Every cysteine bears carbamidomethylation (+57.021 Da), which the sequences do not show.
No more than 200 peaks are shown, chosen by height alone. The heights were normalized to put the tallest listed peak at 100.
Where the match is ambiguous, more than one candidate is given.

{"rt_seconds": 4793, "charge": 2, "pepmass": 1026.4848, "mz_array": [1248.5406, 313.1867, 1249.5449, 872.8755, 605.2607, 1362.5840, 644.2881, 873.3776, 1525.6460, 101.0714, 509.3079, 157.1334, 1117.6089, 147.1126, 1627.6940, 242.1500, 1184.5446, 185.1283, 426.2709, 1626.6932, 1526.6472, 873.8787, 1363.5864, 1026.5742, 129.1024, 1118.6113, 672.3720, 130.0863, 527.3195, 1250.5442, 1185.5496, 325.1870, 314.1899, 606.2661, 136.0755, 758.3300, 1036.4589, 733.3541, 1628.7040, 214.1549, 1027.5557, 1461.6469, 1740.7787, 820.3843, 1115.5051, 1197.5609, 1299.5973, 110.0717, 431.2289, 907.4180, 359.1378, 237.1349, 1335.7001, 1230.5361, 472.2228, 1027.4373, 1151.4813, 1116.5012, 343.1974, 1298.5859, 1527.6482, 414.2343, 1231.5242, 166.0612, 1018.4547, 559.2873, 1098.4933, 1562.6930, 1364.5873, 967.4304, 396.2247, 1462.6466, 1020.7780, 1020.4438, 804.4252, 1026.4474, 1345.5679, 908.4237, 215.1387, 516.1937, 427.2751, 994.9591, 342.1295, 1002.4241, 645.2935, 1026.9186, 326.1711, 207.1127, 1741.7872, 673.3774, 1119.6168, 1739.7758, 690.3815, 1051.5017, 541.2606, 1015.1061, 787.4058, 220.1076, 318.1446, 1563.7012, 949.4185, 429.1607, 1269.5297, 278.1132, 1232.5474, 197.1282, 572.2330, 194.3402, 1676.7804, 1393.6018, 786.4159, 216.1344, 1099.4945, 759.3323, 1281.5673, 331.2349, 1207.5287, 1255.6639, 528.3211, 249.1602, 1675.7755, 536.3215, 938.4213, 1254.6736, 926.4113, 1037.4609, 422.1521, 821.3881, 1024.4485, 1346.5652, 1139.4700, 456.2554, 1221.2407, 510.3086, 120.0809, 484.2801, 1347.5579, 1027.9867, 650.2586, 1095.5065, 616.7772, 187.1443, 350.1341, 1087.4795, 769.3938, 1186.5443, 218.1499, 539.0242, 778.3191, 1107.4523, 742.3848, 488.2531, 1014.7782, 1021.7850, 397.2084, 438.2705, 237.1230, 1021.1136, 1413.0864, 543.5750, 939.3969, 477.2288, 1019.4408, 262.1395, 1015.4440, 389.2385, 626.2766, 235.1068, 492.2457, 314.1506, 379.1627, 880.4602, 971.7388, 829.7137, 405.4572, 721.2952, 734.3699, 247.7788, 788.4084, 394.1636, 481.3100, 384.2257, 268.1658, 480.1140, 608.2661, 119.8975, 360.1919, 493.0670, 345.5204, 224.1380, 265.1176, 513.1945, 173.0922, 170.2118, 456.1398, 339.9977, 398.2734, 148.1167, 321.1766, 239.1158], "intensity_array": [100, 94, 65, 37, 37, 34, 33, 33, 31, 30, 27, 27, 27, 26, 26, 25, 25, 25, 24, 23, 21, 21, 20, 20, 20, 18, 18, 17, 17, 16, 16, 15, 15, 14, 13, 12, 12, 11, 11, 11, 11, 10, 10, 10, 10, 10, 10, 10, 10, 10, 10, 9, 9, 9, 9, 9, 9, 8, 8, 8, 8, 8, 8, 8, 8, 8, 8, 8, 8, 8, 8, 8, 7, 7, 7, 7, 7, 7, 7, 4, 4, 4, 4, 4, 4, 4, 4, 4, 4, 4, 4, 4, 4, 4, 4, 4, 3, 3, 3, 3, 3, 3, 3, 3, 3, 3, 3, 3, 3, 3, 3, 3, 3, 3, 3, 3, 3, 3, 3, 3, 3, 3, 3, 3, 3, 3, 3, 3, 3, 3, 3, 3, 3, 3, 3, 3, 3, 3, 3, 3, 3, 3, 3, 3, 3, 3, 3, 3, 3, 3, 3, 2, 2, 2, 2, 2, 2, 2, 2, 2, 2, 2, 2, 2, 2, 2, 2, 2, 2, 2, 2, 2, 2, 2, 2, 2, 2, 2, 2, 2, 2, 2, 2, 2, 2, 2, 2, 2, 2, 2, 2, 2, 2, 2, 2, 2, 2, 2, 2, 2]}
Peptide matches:
1) AIQLTYNPDESSKPNM(ox)ID: 0.99
Molecular formula: C87H138N22O33S
Calculated monoisotopic mass: 2050.9517 Da
Error: +1.6 ppm
Explained intensity: 63%
Protein: Fibrinogen gamma chain (FGG, P02679)
Location: 89-106
Neutral mass: 2050.955 Da
Order not shown by the fragments: A1-I2, P14-N15, M16-D18
Labelled peaks: 1248.5406: y(11), 313.1867: b(3), 1249.5449: y(11)+i, 605.2607: y(5), 1362.5840: y(12), 644.2881: int PDESSK, 1525.6460: y(13), 101.0714: imm Q, 509.3079: b(5)-H2O, 157.1334: a(2), 1627.6940: y(14)+i, 242.1500: int IQ, 1184.5446: y(11)-CH4SO, 185.1283: b(2), 426.2709: b(4), 1626.6932: y(14), 1526.6472: y(13)+i, 1363.5864: y(12)+i, 672.3720: b(6)-H2O, 527.3195: b(5), 1250.5442: y(11)+2i, 1185.5496: y(11)-CH4SO+i, 325.1870: int QLT-H2O, 314.1899: b(3)+i, 606.2661: y(5)+i, 136.0755: imm Y, 1036.4589: y(9), 733.3541: y(6), 1628.7040: y(14)+2i, 214.1549: int IQ-CO, 1461.6469: y(13)-CH4SO, 820.3843: y(7), 1299.5973: y(12)-CH4SO+i, 907.4180: y(8), 359.1378: int PNM(ox), 1230.5361: y(11)-H2O, 472.2228: int PNM(ox)I, 1151.4813: y(10), 343.1974: int QLT, 1298.5859: y(12)-CH4SO, 1527.6482: y(13)+2i, 1231.5242: y(11)-NH3, 1018.4547: y(9)-H2O, 1562.6930: y(14)-CH4SO, 1364.5873: y(12)+2i, 1462.6466: y(13)-CH4SO+i, 804.4252: b(7), 1345.5679: y(12)-NH3, 908.4237: y(8)+i, 215.1387: int LT, 516.1937: int PDESS, 427.2751: b(4)+i, 342.1295: int PDE, 645.2935: int PDESSK+i, 673.3774: b(6)-H2O+i, 1739.7758: y(15), 690.3815: b(6), 541.2606: y(5)-CH4SO, 1563.7012: y(14)-CH4SO+i, 429.1607: int PDES, 278.1132: int YN, 197.1282: int LT-H2O, 1676.7804: y(15)-CH4SO+i, 786.4159: b(7)-H2O, 216.1344: int SK, 528.3211: b(5)+i, 1675.7755: y(15)-CH4SO, 1037.4609: y(9)+i, 821.3881: y(7)+i, 1346.5652: y(12)-NH3+i, 510.3086: b(5)-H2O+i, 1347.5579: y(12)-NH3+2i, 187.1443: int LT-CO, 1186.5443: y(11)-CH4SO+2i, 237.1230: int TY-CO, 1019.4408: y(9)-NH3, 492.2457: int LTYN, 379.1627: int TYN, 394.1636: y(3), 265.1176: int TY, 398.2734: a(4)

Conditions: The sample was prepared from Homo sapiens. The fragmentation method was HCD.